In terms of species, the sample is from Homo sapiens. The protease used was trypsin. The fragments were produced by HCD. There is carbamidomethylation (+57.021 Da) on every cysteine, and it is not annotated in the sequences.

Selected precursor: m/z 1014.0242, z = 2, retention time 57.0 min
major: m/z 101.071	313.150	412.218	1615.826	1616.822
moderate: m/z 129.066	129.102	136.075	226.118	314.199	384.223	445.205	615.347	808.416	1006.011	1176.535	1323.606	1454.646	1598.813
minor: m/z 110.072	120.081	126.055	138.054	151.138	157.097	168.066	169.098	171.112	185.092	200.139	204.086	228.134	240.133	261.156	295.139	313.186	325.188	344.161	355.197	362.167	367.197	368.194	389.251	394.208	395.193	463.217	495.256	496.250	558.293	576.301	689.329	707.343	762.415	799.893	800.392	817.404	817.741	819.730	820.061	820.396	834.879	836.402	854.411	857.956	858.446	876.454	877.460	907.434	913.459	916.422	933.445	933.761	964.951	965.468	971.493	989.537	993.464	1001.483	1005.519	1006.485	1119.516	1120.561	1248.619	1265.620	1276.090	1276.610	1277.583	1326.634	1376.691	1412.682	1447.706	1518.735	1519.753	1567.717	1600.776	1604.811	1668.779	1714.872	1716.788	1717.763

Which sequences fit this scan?
SPQVPAAQQMLNFPEKNK
Chance of being right: 99%
Competing matches: nothing close

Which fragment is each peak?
[(261.156, "y2"), (389.251, "y3"), (615.347, "y5"), (762.415, "y6"), (876.454, "y7"), (989.537, "y8"), (1120.561, "y9"), (1248.619, "y10"), (1376.691, "y11"), (1615.826, "y14"), (808.416, "y14++"), (1714.872, "y15"), (857.956, "y15++"), (185.092, "b2"), (313.150, "b3"), (412.218, "b4"), (1265.620, "b12"), (1412.682, "b13"), (129.102, "y1-H2O"), (858.446, "y7-H2O"), (1598.813, "y14-NH3"), (799.893, "y14-NH3++"), (913.459, "y16-NH3++"), (295.139, "b3-H2O"), (394.208, "b4-H2O"), (395.193, "b4-NH3"), (157.097, "a2"), (384.223, "a4"), (1005.519, "precursor-NH3++"), (240.133, "int PAA"), (325.188, "int PQV"), (355.197, "int PEK"), (368.194, "int PAAQ"), (496.250, "int PAAQQ"), (101.071, "imm. Q"), (120.081, "imm. F"), (800.392, "y14-NH3++ isotope"), (877.460, "y7 isotope"), (1616.822, "y14 isotope")]

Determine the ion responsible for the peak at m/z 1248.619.
The peak at m/z 1248.619 belongs to y10, i.e. the last 10 residues (QMLNFPEKNK), charge 1+.

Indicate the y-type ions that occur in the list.
y2, y3, y5, y6, y7, y8, y9, y10, y11, y14 and y15.

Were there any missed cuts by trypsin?
Cleavage did not occur after K16; the total is 1.